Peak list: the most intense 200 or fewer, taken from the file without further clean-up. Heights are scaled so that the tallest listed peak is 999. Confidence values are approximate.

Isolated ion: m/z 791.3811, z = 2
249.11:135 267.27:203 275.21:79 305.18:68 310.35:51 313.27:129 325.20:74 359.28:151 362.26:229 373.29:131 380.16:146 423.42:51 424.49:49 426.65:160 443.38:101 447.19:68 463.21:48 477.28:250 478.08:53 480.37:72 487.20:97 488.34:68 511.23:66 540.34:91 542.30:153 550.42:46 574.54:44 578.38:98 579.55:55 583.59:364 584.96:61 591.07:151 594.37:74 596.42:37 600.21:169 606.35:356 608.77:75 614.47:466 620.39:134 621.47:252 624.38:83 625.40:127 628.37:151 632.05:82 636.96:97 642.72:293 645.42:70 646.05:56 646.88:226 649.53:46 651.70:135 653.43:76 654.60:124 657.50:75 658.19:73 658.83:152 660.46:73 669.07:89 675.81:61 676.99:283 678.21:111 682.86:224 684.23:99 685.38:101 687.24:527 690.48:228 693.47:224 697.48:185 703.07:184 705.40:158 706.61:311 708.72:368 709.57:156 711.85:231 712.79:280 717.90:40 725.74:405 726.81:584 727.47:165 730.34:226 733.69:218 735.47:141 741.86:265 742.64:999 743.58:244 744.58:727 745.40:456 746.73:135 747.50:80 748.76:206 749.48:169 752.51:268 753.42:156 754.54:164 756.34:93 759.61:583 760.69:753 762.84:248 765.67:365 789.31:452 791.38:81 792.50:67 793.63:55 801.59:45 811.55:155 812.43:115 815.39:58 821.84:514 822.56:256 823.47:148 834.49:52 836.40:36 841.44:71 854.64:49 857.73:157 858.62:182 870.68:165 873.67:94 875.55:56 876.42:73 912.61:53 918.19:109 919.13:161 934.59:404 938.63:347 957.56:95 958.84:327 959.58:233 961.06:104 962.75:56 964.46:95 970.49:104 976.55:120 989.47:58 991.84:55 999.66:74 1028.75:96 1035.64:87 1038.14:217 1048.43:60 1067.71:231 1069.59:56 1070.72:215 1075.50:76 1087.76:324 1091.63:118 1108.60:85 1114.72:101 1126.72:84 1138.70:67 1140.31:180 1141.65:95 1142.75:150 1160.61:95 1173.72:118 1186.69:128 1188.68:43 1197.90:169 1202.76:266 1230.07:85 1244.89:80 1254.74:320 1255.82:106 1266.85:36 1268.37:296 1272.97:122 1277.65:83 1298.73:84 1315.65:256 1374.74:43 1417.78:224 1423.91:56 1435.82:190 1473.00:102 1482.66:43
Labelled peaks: y2+ at 310.35, y3+ at 423.42, y5+ at 742.64, y6+ at 857.73, y7+ at 958.84, y8+ at 1087.76, y9+ at 1202.76, b2+ at 267.27, b5+ at 624.38, b11+ at 1435.82, b4-H2O+ at 477.28, b5-H2O+ at 606.35, b7-H2O+ at 822.56, b9-H2O+ at 1141.65, b9-NH3+ at 1142.75, b10-H2O+ at 1254.74, b11-H2O+ at 1417.78, a5+ at 596.42, y5+ M+1 at 743.58, b7-H2O+ M+1 at 823.47
Hits:
1. EHLDETDYRIYK - confident
PTMs: none | Elemental formula: C70H104N18O24 | Calculated monoisotopic mass: 1580.7471 Da | Bonds covered: 9 of 11 | From protein: Lrp/AsnC family transcriptional regulator (JK351_17830, A0A8T5C575) | Neutral mass: 1580.748 Da | Order not fixed by the main ion series: E1-H2, Y8-R9

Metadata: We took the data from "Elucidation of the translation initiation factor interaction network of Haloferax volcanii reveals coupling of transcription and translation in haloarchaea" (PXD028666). Sample organism: Haloferax volcanii. Experimental condition: material: cytoplasmic extract, nickel affinity eluate; extract: His6-tag co-affinity isolation, tryptic digest. The proteins had been digested by trypsin. Data were collected with CID fragmentation on LTQ Orbitrap Velos. Fragment tolerance: 0.5 m/z.